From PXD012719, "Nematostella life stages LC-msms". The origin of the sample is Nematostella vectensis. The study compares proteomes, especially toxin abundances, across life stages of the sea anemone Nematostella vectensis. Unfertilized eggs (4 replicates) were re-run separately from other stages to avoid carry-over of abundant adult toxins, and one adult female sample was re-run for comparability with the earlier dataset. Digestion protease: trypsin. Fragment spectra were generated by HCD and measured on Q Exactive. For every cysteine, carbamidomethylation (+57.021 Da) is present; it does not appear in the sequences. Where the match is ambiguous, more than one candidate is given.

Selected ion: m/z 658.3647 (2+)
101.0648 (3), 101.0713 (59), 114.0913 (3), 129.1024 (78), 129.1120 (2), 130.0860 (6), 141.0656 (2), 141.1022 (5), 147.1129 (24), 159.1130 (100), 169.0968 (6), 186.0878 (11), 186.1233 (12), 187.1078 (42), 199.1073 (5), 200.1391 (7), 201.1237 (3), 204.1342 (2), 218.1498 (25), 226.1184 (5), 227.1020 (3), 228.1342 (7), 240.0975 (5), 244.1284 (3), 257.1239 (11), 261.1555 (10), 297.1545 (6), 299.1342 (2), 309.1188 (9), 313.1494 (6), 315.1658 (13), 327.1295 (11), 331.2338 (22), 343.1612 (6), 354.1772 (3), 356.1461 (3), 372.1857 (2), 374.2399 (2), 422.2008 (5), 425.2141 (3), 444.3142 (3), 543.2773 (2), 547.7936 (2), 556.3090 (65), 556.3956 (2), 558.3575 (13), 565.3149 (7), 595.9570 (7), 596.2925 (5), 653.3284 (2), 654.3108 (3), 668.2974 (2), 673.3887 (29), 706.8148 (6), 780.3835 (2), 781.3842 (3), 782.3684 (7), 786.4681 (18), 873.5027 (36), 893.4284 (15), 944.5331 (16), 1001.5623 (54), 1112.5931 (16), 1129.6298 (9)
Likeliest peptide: SVQGASLDNILAK
Confidence in the match: 0.99
Close rivals: none close
Modified residues: none | Calculated monoisotopic mass: 1314.7143 Da | Share of listed intensity explained: 82% | Bond coverage: 11 of 12 | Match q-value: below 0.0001 | Neutral mass: 1314.715 Da
Fragment annotation: 101.0713 [imm Q]; 129.1024 [y1-H2O]; 130.0860 [y1-NH3]; 147.1129 [y1]; 159.1130 [a2]; 169.0968 [b2-H2O]; 186.0878 [int. QG]; 187.1078 [b2]; 200.1391 [y2-H2O]; 201.1237 [y2-NH3]; 218.1498 [y2]; 228.1342 [int. VQ]; 257.1239 [int. QGA]; 297.1545 [b3-H2O]; 315.1658 [b3]; 331.2338 [y3]; 343.1612 [int. LDN]; 354.1772 [b4-H2O]; 372.1857 [b4]; 425.2141 [b5-H2O]; 444.3142 [y4]; 556.3090 [y11-H2O++]; 558.3575 [y5]; 565.3149 [y11++]; 673.3887 [y6]; 786.4681 [y7]; 873.5027 [y8]; 944.5331 [y9]; 1001.5623 [y10]; 1112.5931 [y11-NH3]; 1129.6298 [y11]